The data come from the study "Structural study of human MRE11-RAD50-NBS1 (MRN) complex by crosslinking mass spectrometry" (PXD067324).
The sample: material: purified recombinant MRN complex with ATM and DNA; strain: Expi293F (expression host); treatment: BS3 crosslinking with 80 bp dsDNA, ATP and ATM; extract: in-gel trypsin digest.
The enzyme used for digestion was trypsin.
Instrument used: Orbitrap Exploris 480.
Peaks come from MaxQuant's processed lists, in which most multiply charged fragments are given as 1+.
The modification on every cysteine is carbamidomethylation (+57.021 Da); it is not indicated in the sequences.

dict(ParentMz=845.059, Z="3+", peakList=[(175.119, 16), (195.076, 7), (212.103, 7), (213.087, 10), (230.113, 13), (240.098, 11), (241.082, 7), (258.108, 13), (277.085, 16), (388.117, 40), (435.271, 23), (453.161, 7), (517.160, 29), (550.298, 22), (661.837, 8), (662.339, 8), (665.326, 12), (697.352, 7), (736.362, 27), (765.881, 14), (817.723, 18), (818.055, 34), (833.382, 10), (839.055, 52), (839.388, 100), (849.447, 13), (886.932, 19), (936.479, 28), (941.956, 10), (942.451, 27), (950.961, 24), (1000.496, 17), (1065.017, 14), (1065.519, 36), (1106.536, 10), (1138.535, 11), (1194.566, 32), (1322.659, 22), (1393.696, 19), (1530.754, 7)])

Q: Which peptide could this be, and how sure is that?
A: QEM[+15.9949]EVQNQHAKEESLADDLFR
Confidence in the match: almost certain, 99%

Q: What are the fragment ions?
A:
y1 175.119
a2 230.113
b2-H2O 240.098
b2-NH3 241.082
b2 258.108
internal EM[+15.9949] 277.085
b3-NH3 388.117
y3 435.271
b4-NH3 517.160
y4 550.298
y11++ 661.837
y11++ isotope 662.339
y5 665.326
y12++ 697.352
y6 736.362
y13++ 765.881
prec-H2O+++ 839.055
prec-NH3+++ 839.388
y7 849.447
y15++ 886.932
y8 936.479
y16-H2O++ 941.956
y16-NH3++ 942.451
y16++ 950.961
y17++ 1000.496
y18++ 1065.017
y9 1065.519
y19-CH4SO++ 1106.536
y19++ 1138.535
y10 1194.566
y11 1322.659
y12 1393.696
y13 1530.754

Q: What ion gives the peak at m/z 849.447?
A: m/z 849.447 is due to y7, that is, the last 7 residues (LADDLFR), charge 1+.